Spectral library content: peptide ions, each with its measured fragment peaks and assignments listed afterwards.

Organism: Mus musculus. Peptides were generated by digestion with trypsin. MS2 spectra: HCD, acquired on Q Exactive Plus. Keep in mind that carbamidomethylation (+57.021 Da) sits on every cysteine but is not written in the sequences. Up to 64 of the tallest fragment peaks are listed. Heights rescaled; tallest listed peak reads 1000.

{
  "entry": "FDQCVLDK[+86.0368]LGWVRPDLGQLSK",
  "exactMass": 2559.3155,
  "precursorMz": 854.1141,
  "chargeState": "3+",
  "moz": [101.071, 120.081, 129.103, 130.086, 133.043, 147.113, 170.118, 173.484, 187.145, 201.124, 216.135, 217.097, 232.112, 233.165, 234.146, 235.108, 260.105, 261.159, 263.104, 272.071, 284.197, 289.098, 330.167, 347.229, 371.139, 376.187, 391.163, 404.125, 408.190, 443.247, 460.184, 532.309, 551.199, 556.323, 614.329, 645.396, 649.864, 678.378, 734.920, 745.361, 760.744, 841.987, 842.487, 857.472, 899.504, 900.493, 956.043, 973.492, 1005.579, 1009.529, 1013.574, 1061.637, 1085.600, 1086.570, 1095.603, 1112.636, 1122.613, 1141.113, 1266.686, 1338.724, 1355.736, 1468.834, 1564.847, 1935.901],
  "rel": [293, 1000, 220, 76, 79, 182, 396, 207, 217, 107, 73, 119, 173, 81, 404, 243, 117, 89, 199, 145, 85, 79, 143, 129, 125, 161, 203, 92, 81, 221, 78, 92, 120, 77, 273, 157, 79, 185, 135, 123, 109, 179, 206, 138, 297, 76, 342, 108, 133, 116, 117, 100, 105, 78, 81, 103, 94, 93, 75, 87, 328, 121, 77, 120],
  "ann": ["imm. Q", "imm. F", "y1-H2O", "y1-NH3", "imm. C(cam)", "y1", "", "", "", "LS internal", "y2-H2O", "", "CV-CO internal", "", "y2", "a2", "CV internal", "", "b2", "", "", "QC internal", "DK[+86.0368] internal", "y3", "", "", "b3", "DQC internal", "", "", "", "y5", "b4", "", "", "y6", "y11(2+)", "y12(2+)", "y13(2+)", "", "", "y14(2+)", "y14(2+) iso1", "y8", "y15(2+)", "", "y16(2+)", "", "y17(2+)", "", "y9", "", "y18(2+)", "", "y10-NH3", "y10", "", "y19-NH3(2+)", "", "y12-NH3", "y12", "y13", "", ""]
}
Chance of being right: 90%